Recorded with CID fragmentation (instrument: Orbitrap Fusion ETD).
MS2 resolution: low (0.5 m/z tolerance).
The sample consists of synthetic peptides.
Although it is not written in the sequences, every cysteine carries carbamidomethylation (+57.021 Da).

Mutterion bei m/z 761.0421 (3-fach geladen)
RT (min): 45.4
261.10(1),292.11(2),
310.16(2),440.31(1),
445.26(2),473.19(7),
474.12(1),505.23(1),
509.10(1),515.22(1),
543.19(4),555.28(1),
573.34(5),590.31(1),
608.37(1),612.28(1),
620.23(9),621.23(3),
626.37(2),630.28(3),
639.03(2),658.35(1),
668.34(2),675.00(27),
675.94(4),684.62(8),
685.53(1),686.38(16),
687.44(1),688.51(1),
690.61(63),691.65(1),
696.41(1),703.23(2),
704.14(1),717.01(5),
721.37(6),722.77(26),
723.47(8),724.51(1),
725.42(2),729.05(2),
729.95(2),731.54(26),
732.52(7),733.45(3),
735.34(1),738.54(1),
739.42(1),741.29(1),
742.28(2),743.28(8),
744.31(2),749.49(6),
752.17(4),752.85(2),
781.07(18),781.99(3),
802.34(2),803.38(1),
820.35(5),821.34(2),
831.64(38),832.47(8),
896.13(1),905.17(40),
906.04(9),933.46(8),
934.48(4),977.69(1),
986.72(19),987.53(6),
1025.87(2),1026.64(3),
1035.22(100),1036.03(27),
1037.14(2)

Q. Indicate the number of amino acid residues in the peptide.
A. 19 residues long.

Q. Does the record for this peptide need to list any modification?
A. No reportable modification.

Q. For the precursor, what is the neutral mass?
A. 2280.104 Da [(m/z − 1.00728) × 3].

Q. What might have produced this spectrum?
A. DPPYFTVLPGWEYRQEAGR, probability 0.99

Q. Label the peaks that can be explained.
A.
310.16 → b3
473.19 → b4
474.12 → b4 isotope
620.23 → b5
621.23 → b5 isotope
675.00 → y11^2
690.61 → y17^3
703.23 → b6-18
704.14 → b6-18 isotope
721.37 → b6
731.54 → y12^2
781.07 → y13^2
802.34 → b7-18
803.38 → b7-18 isotope
820.35 → b7
821.34 → b7 isotope
831.64 → y14^2
905.17 → y15^2
933.46 → b8
934.48 → b8 isotope
986.72 → y16^2
1035.22 → y17^2